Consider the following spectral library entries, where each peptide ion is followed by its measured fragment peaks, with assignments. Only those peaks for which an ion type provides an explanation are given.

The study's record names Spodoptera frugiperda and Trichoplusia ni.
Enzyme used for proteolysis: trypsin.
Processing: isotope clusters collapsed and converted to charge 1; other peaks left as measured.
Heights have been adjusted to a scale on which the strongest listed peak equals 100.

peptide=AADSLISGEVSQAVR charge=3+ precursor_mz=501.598
143.08;9.6 b2, 145.06;2.2 internal SG, 158.09;1.6 y1-17, 159.08;1.5 internal AD-28, 173.13;5.3 internal SL-28
175.12;13.8 y1, 187.07;8.5 internal AD, 187.11;1.6 internal VS, 201.12;7.7 internal SL, 203.07;4.5 internal DS
216.10;4.6 internal SQ, 256.09;1.8 internal ADS-18, 257.16;1.6 y2-17, 258.11;6.1 b3, 272.15;1.9 y5-17^2
274.10;15.5 internal ADS, 274.19;7.6 y2, 287.14;2.3 internal SQA, 298.14;11.7 internal DSL-18, 314.21;1.5 internal SLI
316.15;6.1 internal DSL, 327.13;6.5 b4-18, 345.14;5.0 b4, 345.22;23.0 y3, 373.17;2.1 internal SGEV
387.19;6.4 internal ADSL, 430.23;6.8 a5, 440.21;12.2 b5-18, 456.26;7.1 y4-17, 458.23;13.5 b5
473.28;25.6 y4, 542.31;2.7 y5-18, 543.29;5.1 y5-17, 553.30;2.1 b6-18, 560.32;100.0 y5
571.31;5.8 b6, 659.38;40.4 y6, 715.36;1.5 b8, 788.43;9.4 y7, 844.41;5.1 b9
845.45;25.1 y8, 914.47;4.5 y9-18, 915.46;2.7 y9-17, 932.48;43.4 y9, 1045.57;6.1 y10
ID confidence: 99%

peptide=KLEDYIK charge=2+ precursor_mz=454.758
129.10;64.5 y1-18, 130.09;27.2 y1-17, 136.08;12.2 imm. Y, 147.11;42.7 y1, 214.19;3.2 a2
215.14;1.4 internal LE-28, 224.18;3.4 b2-18, 225.16;6.0 b2-17, 242.19;5.9 b2, 243.13;5.7 internal LE
245.08;7.6 internal ED, 249.16;4.9 internal YI-28, 251.10;2.5 internal DY-28, 260.20;16.8 y2, 277.15;1.9 internal YI
279.10;5.1 internal DY, 343.24;3.1 a3, 353.22;2.1 b3-18, 354.20;2.5 b3-17, 358.16;21.0 internal LED
371.23;5.8 b3, 392.18;3.0 internal DYI, 408.14;24.2 internal EDY, 423.26;18.9 y3, 468.25;3.6 b4-18
469.23;16.8 b4-17, 486.26;16.5 b4, 521.22;21.0 internal LEDY, 538.29;15.0 y4, 621.33;8.2 a5
631.31;3.5 b5-18, 632.30;18.7 b5-17, 649.32;33.6 b5, 667.33;54.7 y5, 734.41;10.8 a6
744.40;1.9 b6-18, 745.38;5.3 b6-17, 762.41;13.4 b6, 780.42;100.0 y6, 908.51;40.5 prec
ID confidence: 99%

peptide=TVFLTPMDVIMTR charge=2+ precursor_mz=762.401
120.08;13.5 imm. F, 173.13;18.2 a2, 175.12;3.2 y1, 201.12;24.4 b2, 233.17;3.9 internal FL-28
261.16;7.0 internal FL, 348.19;15.1 b3, 362.21;3.0 internal FLT, 407.21;2.3 y3, 520.28;1.9 y4
532.27;2.4 y9^2, 556.28;2.2 internal PMDVI, 619.37;9.7 y5, 734.39;7.9 y6, 865.43;2.6 y7
962.48;100.0 y8, 1063.54;26.2 y9, 1176.62;22.9 y10, 1323.69;19.3 y11
ID confidence: 99%

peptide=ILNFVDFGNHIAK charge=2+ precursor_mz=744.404
120.08;25.9 imm. F, 129.10;6.4 y1-18, 147.11;8.3 y1, 199.18;74.6 a2, 218.15;11.3 y2
227.18;39.4 b2, 228.13;9.2 internal LN, 234.12;38.4 internal NF-28, 262.12;13.6 internal NF, 341.22;50.4 b3
361.19;13.0 internal NFV, 375.20;9.1 internal LNF, 468.29;10.1 y4, 786.43;47.6 y7, 901.45;100.0 y8
1000.52;96.9 y9, 1147.59;34.6 y10, 1261.63;86.0 y11
ID confidence: 99%

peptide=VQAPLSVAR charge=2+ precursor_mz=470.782
172.11;1.9 internal QA-28, 175.12;4.3 y1, 183.15;6.3 internal PL-28, 200.10;2.8 internal QA, 200.14;2.6 a2
211.11;12.1 b2-17, 211.14;9.2 internal PL, 228.13;40.4 b2, 246.16;1.9 y2, 299.17;9.9 b3
345.22;1.9 y3, 432.26;9.1 y4, 545.34;7.5 y5, 624.38;1.1 y6-18, 625.37;2.3 y6-17
642.39;100.0 y6, 696.41;3.1 y7-17, 713.43;95.1 y7, 823.48;7.6 y8-18, 824.46;13.6 y8-17
841.49;5.7 y8
ID confidence: 99%